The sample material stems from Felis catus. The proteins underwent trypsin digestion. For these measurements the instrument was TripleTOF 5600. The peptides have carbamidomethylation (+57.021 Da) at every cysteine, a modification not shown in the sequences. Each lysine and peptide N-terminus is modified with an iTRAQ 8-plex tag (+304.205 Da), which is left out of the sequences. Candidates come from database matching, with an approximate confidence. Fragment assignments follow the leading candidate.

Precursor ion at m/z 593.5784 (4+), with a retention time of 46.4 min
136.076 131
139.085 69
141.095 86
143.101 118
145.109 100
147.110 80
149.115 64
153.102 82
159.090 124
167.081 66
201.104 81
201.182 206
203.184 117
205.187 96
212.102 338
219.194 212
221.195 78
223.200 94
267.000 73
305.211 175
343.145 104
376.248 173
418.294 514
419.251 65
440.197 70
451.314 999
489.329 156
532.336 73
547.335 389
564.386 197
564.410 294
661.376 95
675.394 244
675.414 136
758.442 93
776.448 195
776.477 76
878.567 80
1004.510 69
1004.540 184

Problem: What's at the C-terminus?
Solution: K, lysine.

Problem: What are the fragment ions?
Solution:
ion	m/z
y1 +K	451.314
y2 +L	564.410
y6	878.567
b1 +L	418.294
b2 +E	547.335
b3 +Q	675.394
b4 +T	776.448
b6 +PM	1004.540
b4-H2O	758.442
internal PN	212.102
internal MPN	343.145
internal PMPN	440.197
whole tag	305.211

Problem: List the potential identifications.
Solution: LEQTPMPNMFGSGLLK
P(correct): 0.99

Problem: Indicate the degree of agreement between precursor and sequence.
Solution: Expected m/z 593.5798; deviation -2.4 ppm.